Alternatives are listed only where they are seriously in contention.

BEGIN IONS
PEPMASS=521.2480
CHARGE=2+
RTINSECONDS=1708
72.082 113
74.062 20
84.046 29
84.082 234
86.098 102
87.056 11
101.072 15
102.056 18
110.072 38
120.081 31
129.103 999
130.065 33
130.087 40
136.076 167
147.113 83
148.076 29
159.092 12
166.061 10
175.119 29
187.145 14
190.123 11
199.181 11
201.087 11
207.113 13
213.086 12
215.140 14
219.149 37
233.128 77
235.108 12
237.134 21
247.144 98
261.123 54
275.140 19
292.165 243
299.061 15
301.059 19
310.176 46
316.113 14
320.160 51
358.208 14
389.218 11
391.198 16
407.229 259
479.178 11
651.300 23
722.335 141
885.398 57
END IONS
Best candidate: [Carbamidomethyl]-VYAEDPYK
Confidence: 0.90
Could also be: none
Formula: C48H68N10O16; Calculated monoisotopic mass: 1040.4815 Da; Precursor mass error: -0.0 ppm; Matched intensity: 82%; Backbone bonds with an ion: 6 of 7; Protein: Propionyl-CoA carboxylase alpha chain, mitochondrial (PCCA, P05165); Location: 400-407
Peak annotations: 129.103 = a1, 407.229 = y3, 292.165 = a2, 84.082 = imm K-NH3, 136.076 = imm Y, 722.335 = y6, 72.082 = imm V, 147.113 = y1, 233.128 = internal PY-CO, 885.398 = y7, 261.123 = internal PY, 320.160 = b2, 310.176 = y2, 130.087 = y1-NH3, 84.046 = imm E-H2O, 651.300 = y5, 102.056 = imm E, 391.198 = b3, 316.113 = internal AED, 207.113 = internal YA-CO, 235.108 = internal YA, 213.086 = internal DP, 201.087 = internal AE, 479.178 = internal YAED, 389.218 = y3-H2O

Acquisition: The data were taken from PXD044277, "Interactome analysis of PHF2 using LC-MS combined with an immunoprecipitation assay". The specimen is from Homo sapiens. Conditions of this sample: strain: HepG2; material: cells; genotype: overexpression of Flag/SBP-tagged PHF2; extract: streptavidin affinity pull-down; treatment: bait: Flag/SBP-PHF2. Cleaved with trypsin. Instrument: Q Exactive; fragmentation: HCD.